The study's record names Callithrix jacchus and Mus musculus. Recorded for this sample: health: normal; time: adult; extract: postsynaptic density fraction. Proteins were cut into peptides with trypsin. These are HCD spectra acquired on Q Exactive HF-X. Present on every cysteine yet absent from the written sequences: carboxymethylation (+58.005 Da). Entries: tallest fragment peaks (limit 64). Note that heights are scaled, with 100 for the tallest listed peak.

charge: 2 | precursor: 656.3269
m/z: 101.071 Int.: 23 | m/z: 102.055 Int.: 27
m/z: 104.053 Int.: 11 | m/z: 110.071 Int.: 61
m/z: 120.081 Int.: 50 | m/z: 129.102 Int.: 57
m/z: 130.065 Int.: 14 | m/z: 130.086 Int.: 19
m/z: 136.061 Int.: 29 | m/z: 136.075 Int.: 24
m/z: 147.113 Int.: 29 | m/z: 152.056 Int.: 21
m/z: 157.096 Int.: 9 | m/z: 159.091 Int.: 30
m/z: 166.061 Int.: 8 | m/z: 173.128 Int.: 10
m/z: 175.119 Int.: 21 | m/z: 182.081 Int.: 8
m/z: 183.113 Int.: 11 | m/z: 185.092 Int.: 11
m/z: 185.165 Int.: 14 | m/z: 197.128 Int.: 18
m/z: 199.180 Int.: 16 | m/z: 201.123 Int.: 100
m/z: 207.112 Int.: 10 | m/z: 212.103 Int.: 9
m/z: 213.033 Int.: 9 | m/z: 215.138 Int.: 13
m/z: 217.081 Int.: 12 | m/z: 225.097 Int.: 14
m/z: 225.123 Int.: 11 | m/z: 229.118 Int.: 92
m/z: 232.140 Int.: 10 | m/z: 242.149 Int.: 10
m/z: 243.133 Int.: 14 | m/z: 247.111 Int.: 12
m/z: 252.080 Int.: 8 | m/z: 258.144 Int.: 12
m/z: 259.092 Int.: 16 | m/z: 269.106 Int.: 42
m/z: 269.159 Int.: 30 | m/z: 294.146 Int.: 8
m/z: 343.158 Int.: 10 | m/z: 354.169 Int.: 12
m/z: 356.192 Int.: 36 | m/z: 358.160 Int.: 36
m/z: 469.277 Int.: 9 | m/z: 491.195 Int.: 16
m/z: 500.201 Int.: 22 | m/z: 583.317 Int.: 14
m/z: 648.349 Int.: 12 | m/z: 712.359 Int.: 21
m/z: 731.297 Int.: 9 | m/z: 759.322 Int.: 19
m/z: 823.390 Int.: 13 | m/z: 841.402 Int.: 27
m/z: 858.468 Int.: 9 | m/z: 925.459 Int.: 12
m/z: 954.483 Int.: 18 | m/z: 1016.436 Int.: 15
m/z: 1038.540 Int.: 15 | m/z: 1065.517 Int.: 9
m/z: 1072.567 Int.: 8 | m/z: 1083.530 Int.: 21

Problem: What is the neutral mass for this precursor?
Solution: 1310.639 Da. Working: subtract the proton mass 1.00728 from the m/z, then multiply by 2.

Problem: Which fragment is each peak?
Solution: 269.159: y2, 356.192: y3, 469.277: y4, 583.317: y5, 712.359: y6, 841.402: y7, 954.483: y8, 1083.530: y9, 229.118: b2, 358.160: b3, 823.390: y7-H2O, 1065.517: y9-H2O, 201.123: a2, 102.055: immonium E, 110.071: immonium H

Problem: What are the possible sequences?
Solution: VEELEENISHL (almost certain, 99%)

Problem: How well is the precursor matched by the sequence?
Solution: Expected m/z 656.3250; deviation +2.9 ppm.